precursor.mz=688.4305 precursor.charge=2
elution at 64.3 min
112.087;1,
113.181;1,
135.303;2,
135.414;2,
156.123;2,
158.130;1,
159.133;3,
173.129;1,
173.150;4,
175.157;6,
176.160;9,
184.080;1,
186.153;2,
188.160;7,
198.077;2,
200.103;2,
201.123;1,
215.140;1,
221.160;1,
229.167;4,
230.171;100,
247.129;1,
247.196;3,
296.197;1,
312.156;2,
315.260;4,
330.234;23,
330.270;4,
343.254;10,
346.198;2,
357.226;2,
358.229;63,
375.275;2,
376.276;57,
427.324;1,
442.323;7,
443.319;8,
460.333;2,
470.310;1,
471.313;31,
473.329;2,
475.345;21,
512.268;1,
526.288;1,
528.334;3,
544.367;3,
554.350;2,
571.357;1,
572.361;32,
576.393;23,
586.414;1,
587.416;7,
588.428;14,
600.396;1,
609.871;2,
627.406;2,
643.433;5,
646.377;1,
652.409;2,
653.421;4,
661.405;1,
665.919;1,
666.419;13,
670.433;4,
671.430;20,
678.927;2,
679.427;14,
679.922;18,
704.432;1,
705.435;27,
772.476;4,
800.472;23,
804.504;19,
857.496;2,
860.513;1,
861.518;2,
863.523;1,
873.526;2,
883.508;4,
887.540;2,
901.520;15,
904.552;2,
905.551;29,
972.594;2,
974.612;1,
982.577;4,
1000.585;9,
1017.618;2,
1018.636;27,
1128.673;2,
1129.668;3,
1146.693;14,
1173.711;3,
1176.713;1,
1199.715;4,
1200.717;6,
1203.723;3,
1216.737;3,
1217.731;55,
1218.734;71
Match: (tmt)-QLTVETVK(tmt) [0.99]
Monoisotopic mass: 1374.8488 Da | Backbone bonds with an ion: 7 of 7 | Protein's organism: Synechococcus elongatus | Stretches of unproven order: none
Marked peaks:
tag ion: 230.171
b1: 358.229
y1: 376.276
b3: 572.361
b2: 471.313
y6: 905.551
y7: 1018.636
y4: 705.435
y3: 576.393
a1: 330.234
b5: 800.472
y2: 475.345
b4: 671.430
y5: 804.504
precursor-NH3 2+: 679.922
b6: 901.520
precursor-H2O 2+: 679.427
b7: 1000.585
a2: 443.319
a4: 643.433
b7-H2O: 982.577
b4-H2O: 653.421
a5: 772.476
b6-H2O: 883.508
a3: 544.367
b3-H2O: 554.350
y6-H2O: 887.540
a7: 972.594
a6: 873.526
internal-LT: 215.140
internal-TV-CO: 173.129
internal-TV: 201.123

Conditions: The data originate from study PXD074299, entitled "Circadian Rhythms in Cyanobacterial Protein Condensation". This sample is of Synechococcus elongatus PCC 7942 = FACHB-805 origin. Conditions of this sample: strain: PCC 7942; time: dusk; extract: insoluble pellet fraction. Enzyme: trypsin. Fragmentation by HCD; spectra measured on Orbitrap Fusion Lumos.